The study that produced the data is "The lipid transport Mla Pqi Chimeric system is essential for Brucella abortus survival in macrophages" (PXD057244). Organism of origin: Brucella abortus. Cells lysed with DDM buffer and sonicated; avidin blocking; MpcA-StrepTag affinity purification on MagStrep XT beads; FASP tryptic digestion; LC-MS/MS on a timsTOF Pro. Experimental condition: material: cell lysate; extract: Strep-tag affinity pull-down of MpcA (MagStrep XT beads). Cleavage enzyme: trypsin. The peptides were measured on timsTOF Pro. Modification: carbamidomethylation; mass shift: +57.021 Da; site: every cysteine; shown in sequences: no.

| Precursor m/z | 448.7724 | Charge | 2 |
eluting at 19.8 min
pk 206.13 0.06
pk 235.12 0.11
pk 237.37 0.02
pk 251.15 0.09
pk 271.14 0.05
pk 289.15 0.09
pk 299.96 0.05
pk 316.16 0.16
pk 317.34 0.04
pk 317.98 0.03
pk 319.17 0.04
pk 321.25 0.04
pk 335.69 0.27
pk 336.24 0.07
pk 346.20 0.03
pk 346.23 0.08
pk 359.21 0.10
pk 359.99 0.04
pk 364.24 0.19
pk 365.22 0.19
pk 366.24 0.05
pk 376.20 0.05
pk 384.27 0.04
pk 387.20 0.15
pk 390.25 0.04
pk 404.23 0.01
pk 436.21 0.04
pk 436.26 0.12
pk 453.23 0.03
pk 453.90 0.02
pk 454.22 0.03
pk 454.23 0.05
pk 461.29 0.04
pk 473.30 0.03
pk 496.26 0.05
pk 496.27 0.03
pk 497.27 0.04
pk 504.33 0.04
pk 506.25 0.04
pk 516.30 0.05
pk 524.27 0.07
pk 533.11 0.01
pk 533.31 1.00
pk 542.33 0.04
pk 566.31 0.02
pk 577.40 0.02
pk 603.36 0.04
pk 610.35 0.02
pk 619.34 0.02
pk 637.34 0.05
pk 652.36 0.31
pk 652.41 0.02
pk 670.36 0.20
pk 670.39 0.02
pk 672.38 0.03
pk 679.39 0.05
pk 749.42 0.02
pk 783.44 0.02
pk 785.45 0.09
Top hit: ILHPAFAK
Confidence: very high
Mods: none | Error: +2.5 ppm | Intensity explained: 58% | Backbone bonds with an ion: 6 of 7 | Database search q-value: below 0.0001 | Source protein: NAD(P) transhydrogenase subunit alpha part 1 (pntA, Q579I9) | Position in protein: 369-376 | Protein's organism: Brucella abortus | Precursor neutral mass: 895.530 Da
Assignments: 235.12 -> int HP | 251.15 -> int LH | 316.16 -> int PAF | 335.69 -> y6^2 | 336.24 -> a3 | 346.23 -> b3-18 | 364.24 -> b3 | 365.22 -> y3 | 387.20 -> int PAFA | 436.26 -> y4 | 453.23 -> int HPAF | 461.29 -> b4 | 533.31 -> y5 | 670.36 -> y6 | 679.39 -> b6 | 783.44 -> y7